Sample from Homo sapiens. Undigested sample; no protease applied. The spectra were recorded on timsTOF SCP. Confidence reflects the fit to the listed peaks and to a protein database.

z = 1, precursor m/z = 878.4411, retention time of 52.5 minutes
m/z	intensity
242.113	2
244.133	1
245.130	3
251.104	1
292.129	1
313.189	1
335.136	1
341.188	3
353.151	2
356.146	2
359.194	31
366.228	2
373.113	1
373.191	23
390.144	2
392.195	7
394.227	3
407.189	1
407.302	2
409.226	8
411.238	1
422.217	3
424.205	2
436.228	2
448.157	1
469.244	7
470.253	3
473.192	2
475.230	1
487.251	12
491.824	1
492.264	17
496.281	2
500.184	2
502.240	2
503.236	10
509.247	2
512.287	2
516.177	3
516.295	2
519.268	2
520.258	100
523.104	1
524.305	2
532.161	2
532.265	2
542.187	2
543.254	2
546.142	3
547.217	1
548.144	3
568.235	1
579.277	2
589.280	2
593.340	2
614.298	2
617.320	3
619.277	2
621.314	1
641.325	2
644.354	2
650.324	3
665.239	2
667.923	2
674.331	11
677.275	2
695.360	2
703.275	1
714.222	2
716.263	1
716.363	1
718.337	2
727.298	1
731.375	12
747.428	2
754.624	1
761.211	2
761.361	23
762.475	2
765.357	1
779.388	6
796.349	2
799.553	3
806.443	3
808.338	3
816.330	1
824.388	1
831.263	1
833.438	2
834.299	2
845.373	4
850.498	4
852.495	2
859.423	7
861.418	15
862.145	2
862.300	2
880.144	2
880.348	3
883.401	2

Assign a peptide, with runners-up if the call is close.
FPFQPGSV [0.99]

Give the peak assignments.
359.194 y4, 487.251 y5, 731.375 y7, 245.130 b2, 392.195 b3, 520.258 b4, 617.320 b5, 674.331 b6, 761.361 b7, 244.133 y3-18, 341.188 y4-18, 469.244 y5-18, 502.240 b4-18, 503.236 b4-17, 492.264 a4, 861.418 prec-17, 242.113 internal-PGS, 373.191 internal-PFQ, 614.298 internal-PFQPGS, 470.253 y5-18 isotope

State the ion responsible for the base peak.
The peak at m/z 520.258 is assigned to b4, which represents the first 4 residues (FPFQ), charge 1+.